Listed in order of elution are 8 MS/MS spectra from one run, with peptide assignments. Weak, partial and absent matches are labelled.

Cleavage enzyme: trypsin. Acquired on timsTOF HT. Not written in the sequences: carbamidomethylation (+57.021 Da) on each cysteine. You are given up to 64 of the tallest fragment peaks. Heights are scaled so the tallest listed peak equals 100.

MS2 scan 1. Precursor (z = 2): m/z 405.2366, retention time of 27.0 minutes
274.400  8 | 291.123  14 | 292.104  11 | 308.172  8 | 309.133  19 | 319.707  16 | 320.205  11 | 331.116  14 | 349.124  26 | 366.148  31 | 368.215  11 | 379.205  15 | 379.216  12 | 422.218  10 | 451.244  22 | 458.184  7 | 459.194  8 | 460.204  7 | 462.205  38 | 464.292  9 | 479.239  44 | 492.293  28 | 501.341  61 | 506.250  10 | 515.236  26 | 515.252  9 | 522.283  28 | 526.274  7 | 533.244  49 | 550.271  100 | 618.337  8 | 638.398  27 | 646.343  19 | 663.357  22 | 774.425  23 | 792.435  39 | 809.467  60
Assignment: GNHGLAIK
Probability correct: 0.90
Alternatives: none close
Bond coverage: 6 of 7
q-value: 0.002
Precursor neutral mass: 808.459 Da
Labelled peaks: [(550.271, "b6"), (501.341, "y5"), (809.467, "p"), (533.244, "b6-NH3"), (479.239, "b5"), (462.205, "b5-NH3"), (366.148, "b4"), (522.283, "a6"), (638.398, "y6"), (349.124, "b4-NH3"), (451.244, "a5"), (663.357, "b7"), (646.343, "b7-NH3"), (309.133, "b3"), (319.707, "y6^2"), (291.123, "b3-H2O"), (292.104, "b3-NH3"), (368.215, "y7-NH3^2"), (422.218, "internal-NHGL"), (308.172, "internal-HGL")]

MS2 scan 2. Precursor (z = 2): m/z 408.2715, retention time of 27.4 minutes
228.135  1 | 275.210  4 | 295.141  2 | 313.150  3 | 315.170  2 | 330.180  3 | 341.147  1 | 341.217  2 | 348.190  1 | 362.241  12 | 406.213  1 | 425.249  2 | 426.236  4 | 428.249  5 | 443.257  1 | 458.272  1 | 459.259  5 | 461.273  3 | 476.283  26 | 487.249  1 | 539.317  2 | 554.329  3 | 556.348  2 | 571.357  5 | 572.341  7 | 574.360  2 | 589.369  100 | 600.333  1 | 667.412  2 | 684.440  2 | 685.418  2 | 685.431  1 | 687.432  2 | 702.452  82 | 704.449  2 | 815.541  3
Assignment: ILLNSKK
Probability correct: 0.95
Alternatives: none close
Bond coverage: 5 of 6
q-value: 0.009
Precursor neutral mass: 814.528 Da
Labelled peaks: [(589.369, "y5"), (702.452, "y6"), (476.283, "y4"), (362.241, "y3"), (572.341, "y5-NH3"), (459.259, "y4-NH3"), (571.357, "y5-H2O"), (428.249, "internal-LLNS"), (275.210, "y2"), (815.541, "p"), (330.180, "internal-NSK"), (341.217, "internal-LLN"), (315.170, "internal-LNS"), (684.440, "y6-H2O"), (458.272, "y4-H2O"), (228.135, "internal-LN")]

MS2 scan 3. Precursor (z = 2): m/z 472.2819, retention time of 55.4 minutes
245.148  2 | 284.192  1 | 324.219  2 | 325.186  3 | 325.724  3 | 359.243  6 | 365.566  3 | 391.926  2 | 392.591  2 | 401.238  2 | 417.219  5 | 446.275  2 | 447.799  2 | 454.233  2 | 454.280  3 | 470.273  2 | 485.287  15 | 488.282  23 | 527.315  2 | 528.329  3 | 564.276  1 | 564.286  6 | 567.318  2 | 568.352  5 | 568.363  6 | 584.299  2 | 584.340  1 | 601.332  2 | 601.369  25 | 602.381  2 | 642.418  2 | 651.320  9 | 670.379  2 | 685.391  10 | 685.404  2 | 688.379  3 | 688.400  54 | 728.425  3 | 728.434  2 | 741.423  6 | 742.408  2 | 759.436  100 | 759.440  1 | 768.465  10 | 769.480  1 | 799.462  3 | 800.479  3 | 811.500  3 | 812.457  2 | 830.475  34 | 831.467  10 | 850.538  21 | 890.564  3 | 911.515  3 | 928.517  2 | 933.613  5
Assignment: LAASLEALR
Probability correct: 0.98
Alternatives: none close
Bond coverage: 6 of 8
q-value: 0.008
Precursor neutral mass: 942.549 Da
Labelled peaks: [(759.436, "y7"), (688.400, "y6"), (830.475, "y8"), (601.369, "y5"), (488.282, "y4"), (359.243, "y3"), (741.423, "y7-H2O"), (325.186, "b4-H2O"), (742.408, "y7-NH3"), (470.273, "y4-H2O"), (812.457, "y8-H2O"), (567.318, "b6-H2O"), (584.340, "y5-NH3")]

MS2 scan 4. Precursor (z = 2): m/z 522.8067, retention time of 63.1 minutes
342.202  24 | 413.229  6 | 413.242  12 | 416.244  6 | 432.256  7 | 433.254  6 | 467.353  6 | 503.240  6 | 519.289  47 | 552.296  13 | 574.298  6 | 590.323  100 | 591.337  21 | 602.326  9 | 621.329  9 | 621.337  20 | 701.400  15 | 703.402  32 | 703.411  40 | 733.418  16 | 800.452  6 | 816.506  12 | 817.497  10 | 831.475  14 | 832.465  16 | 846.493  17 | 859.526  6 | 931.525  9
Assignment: LDLLASGSIR
Probability correct: 0.98
Alternatives: none close
Bond coverage: 6 of 9
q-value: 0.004
Precursor neutral mass: 1043.599 Da
Labelled peaks: [(590.323, "y6"), (519.289, "y5"), (703.411, "y7"), (342.202, "b3"), (816.506, "y8"), (413.242, "internal-DLLA"), (931.525, "y9"), (432.256, "y4")]

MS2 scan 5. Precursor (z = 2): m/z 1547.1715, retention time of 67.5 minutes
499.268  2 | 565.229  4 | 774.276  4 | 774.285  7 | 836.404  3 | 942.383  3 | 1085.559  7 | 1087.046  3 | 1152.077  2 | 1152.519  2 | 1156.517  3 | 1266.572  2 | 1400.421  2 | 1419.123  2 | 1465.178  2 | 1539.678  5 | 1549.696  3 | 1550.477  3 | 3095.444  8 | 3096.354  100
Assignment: not identified
Precursor neutral mass: 3092.328 Da

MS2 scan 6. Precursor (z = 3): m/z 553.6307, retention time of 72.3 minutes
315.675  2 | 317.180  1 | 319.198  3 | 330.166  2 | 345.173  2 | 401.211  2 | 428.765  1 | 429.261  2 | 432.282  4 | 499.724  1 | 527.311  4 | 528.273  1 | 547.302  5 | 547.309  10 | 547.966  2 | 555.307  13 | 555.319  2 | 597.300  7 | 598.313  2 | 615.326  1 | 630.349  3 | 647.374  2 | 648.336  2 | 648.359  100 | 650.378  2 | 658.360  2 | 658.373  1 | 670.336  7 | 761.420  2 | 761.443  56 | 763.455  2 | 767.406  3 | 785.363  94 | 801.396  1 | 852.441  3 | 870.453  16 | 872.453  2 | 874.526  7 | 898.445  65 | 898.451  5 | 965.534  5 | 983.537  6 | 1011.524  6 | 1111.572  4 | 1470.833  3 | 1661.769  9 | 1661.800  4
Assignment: no confident match
Precursor neutral mass: 1657.870 Da

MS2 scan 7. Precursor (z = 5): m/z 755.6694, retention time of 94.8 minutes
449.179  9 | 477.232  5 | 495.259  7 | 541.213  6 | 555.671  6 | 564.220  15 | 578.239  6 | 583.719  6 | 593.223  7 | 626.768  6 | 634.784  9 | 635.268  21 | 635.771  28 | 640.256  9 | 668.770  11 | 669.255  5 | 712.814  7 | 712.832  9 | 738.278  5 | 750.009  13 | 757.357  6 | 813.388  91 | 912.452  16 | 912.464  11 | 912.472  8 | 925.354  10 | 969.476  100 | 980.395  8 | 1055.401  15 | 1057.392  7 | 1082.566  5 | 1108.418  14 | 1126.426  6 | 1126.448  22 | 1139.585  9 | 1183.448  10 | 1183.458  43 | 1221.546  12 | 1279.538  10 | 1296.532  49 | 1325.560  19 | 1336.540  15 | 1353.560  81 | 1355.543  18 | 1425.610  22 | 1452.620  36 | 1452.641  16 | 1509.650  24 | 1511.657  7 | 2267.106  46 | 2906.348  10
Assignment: none found
Precursor neutral mass: 3773.311 Da
Several fragments fit a peptide of similar m/z: DNGHQGEWMAGLGVGFNFGGSK (3+), giving y5 495.259, b7 738.278, y8 813.388, y9 912.452, y10 969.476, b9 1055.401, y11 1082.566, y12 1139.585, b11 1183.458, b13 1353.560, b14 1452.641, b15 1509.650

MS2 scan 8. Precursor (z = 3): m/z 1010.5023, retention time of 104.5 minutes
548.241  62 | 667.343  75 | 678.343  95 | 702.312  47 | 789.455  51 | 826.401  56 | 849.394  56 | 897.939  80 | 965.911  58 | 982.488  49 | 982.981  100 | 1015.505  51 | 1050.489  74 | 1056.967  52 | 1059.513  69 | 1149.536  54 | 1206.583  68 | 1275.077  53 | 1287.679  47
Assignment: no peptide assigned
Precursor neutral mass: 3028.485 Da